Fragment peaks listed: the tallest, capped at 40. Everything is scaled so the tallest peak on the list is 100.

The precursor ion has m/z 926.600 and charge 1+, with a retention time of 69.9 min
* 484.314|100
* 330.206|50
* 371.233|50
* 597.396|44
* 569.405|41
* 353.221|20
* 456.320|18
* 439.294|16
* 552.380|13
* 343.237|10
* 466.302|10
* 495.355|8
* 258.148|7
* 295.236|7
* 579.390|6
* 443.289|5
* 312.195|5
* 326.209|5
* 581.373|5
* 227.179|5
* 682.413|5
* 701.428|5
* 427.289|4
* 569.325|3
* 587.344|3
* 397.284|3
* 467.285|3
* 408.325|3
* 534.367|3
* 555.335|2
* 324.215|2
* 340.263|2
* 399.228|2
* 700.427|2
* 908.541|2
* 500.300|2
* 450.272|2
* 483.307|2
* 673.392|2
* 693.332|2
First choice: LLISGLPTI - high, 85%; IIGSLIPTI - very low, 10%
Elemental formula: C44H79N9O12
Monoisotopic mass: 925.5848 Da
Cleavages seen: 5 of 8
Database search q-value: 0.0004
Source protein: E3 ubiquitin-protein ligase HUWE1 (HUWE1, Q7Z6Z7)
Residues: 4249-4257
Precursor neutral mass: 925.593 Da
Residues the ladder does not order: P7-I9
Peak annotations (first sequence):
- b5, 484.314
- y3, 330.206
- internal LISG, 371.233
- b6, 597.396
- a6, 569.405
- a5, 456.320
- b5-H2O, 466.302
- internal ISG, 258.148
- b6-H2O, 579.390
- y4, 443.289
- y3-H2O, 312.195
- b2, 227.179
- y7-H2O, 682.413
- b4, 427.289
- y6-H2O, 569.325
- y6, 587.344
- b3, 340.263
- y7, 700.427
- y5, 500.300

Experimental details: The origin of the sample is Homo sapiens. Experimental condition: material: pancreatic islets; clinical group: non-diabetic donor; treatment: none (untreated); extract: HLA class I-bound peptides (W6/32 immunoprecipitation). Note that the peptides were measured with no protease digestion. Which instrument? timsTOF SCP.